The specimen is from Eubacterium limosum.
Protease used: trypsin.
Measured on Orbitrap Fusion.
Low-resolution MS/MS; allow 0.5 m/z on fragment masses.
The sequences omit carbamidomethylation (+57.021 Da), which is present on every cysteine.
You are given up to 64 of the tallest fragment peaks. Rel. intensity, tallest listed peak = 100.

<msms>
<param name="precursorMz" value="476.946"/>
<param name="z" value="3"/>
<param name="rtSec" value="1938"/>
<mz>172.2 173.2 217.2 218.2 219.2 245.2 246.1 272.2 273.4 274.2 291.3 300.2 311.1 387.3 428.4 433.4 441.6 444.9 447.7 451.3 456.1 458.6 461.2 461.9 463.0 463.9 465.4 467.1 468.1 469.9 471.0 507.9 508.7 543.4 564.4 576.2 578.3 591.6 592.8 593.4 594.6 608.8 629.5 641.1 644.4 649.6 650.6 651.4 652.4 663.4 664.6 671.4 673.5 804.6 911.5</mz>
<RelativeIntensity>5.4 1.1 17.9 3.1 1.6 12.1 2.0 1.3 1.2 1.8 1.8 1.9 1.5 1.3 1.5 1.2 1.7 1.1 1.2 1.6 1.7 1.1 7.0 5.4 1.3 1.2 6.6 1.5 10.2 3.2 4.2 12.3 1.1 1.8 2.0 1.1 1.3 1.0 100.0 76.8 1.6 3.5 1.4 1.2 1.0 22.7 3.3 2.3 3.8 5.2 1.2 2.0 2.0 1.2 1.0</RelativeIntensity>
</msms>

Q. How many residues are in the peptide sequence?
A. Peptide length = 13 residues.

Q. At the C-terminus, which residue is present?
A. Arginine, R.

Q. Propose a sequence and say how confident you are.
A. MIGIIAALKDEVR
Reliability: very strong

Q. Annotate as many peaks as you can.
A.
ion	m/z
y9++	507.9
y10++	564.4
y11++	592.8
y12++	649.6
b2	245.2
b7-H2O	652.4
a2	217.2
p-H2O+++	471.0